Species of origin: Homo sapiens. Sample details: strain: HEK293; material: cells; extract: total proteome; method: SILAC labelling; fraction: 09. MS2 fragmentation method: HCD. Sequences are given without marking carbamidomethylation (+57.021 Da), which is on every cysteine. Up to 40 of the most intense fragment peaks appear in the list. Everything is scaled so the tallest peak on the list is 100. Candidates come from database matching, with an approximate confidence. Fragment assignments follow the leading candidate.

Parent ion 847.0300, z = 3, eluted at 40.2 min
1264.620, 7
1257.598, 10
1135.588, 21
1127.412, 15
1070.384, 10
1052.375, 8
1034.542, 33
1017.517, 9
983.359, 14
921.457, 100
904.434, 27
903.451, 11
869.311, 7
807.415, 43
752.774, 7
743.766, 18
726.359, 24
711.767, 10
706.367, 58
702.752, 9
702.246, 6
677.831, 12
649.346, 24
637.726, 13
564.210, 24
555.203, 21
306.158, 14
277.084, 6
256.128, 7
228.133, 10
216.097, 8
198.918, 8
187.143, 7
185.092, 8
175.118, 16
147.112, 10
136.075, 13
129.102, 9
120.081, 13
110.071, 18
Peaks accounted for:
- imm(H), 110.071
- imm(F), 120.081
- imm(Y), 136.075
- y1, 175.118
- internal NT, 216.097
- internal IN, 228.133
- internal TGP, 256.128
- y2, 306.158
- y5, 649.346
- y6, 706.367
- y7, 807.415
- y8-18, 903.451
- y8-17, 904.434
- y8, 921.457
- y9-17, 1017.517
- y9, 1034.542
- y10, 1135.588
- y11, 1264.620
Putative IDs:
  QHCHYCGGSGMETINTGPFVMR | fairly high, 90%
Mods: only the fixed ones; Molecular formula: C105H159N33O33S4; Precursor error: +0.8 ppm; Matched intensity: 63%; Organism: Homo sapiens; Neutral mass: 2538.068 Da; Stretches of unproven order: Q1-M11, P18-V20